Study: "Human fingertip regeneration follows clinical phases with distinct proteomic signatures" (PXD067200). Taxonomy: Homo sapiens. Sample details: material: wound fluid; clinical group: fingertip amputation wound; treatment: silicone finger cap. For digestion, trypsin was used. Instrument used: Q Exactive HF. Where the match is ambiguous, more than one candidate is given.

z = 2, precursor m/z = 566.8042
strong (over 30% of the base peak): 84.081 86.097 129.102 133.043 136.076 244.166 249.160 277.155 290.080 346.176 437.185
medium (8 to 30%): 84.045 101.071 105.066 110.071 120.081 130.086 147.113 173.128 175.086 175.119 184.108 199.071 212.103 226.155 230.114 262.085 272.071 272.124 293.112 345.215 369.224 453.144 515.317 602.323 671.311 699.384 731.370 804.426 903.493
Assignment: QTVSW[Oxidation]AVTPK
Match confidence: more likely than not, 75%
Alternative assignments: anything else [less likely, 25%]
Observed mass: 1131.594 Da
Matched peaks: 84.045 imm Q-NH3 | 84.081 imm K-NH3 | 101.071 a1 | 129.102 y1-H2O | 130.086 y1-NH3 | 147.113 y1 | 212.103 b2-H2O | 226.155 y2-H2O | 230.114 b2 | 244.166 y2 | 249.160 y5-H2O++ | 345.215 y3 | 515.317 y5 | 671.311 b6-H2O | 699.384 y6-H2O | 804.426 y7 | 903.493 y8